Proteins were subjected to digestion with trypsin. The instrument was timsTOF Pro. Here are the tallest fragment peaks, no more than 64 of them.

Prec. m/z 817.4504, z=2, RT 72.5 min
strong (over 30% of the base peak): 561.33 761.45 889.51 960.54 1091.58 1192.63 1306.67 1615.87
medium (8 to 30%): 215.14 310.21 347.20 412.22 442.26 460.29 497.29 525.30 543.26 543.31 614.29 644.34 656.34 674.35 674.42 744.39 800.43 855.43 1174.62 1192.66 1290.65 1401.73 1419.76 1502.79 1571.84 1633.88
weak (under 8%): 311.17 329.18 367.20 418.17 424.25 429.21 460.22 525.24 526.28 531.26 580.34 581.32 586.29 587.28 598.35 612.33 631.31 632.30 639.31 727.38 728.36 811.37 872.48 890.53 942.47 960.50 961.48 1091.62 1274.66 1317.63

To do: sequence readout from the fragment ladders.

The neutral mass is 1632.886 Da for the 2+ precursor at m/z 817.4504.

y-ion series, C-terminus onward, starting at 19.018 (water plus a proton):
y ion 347.20: +328.18 = an unread stretch
y ion 460.29: +113.09 = L/I
y ion 561.33: +101.04 = T
y ion 674.42: +113.09 = L/I
y ion 761.45: +87.03 = S
y ion 889.51: +128.06 = Q
y ion 960.54: +71.03 = A
y ion 1091.58: +131.04 = M
y ion 1192.63: +101.05 = T
y ion 1306.67: +114.04 = N
y ion 1419.76: +113.09 = L/I
Taking the last y ion from MH+ leaves 214.13 = a mass that would fit L/I + T

With a proton (1.007) as the starting point, the b ladder from the N-terminus reads:
b2 215.14: +214.13 = a mass that would fit L/I + T
b4 442.26: +227.12 = a mass that would fit A + R, or L/I + N, or Q + V
b5 543.31: +101.05 = T
b6 674.35: +131.04 = M
b ion 1174.62: +500.27 = an unread stretch

These steps get as far as <214.13>LNTMAQSLTL<328.18>, leaving the gaps open. Read L as L or I.

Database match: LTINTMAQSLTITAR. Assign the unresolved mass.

Gap 214.13 -> LT (214.132)
Gap 328.18 -> TAR (328.186)
Whole peptide: calculated 1632.887 Da, measured 1632.886.

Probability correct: 0.99
Annotated peaks:
mz,ion
215.14,b2
310.21,b3-H2O
347.20,y3
418.17,int. NTMA
424.25,b4-H2O
442.26,b4
460.22,int. INTM
460.29,y4
525.30,b5-H2O
526.28,b5-NH3
543.31,b5
561.33,y5
656.34,b6-H2O
674.35,b6
674.42,y6
727.38,b7-H2O
728.36,b7-NH3
761.45,y7
855.43,b8-H2O
872.48,y8-NH3
889.51,y8
942.47,b9-H2O
960.54,y9
1091.58,y10
1174.62,b11
1192.63,y11
1306.67,y12
1401.73,y13-H2O
1419.76,y13
1502.79,y14-H2O
1633.88,parent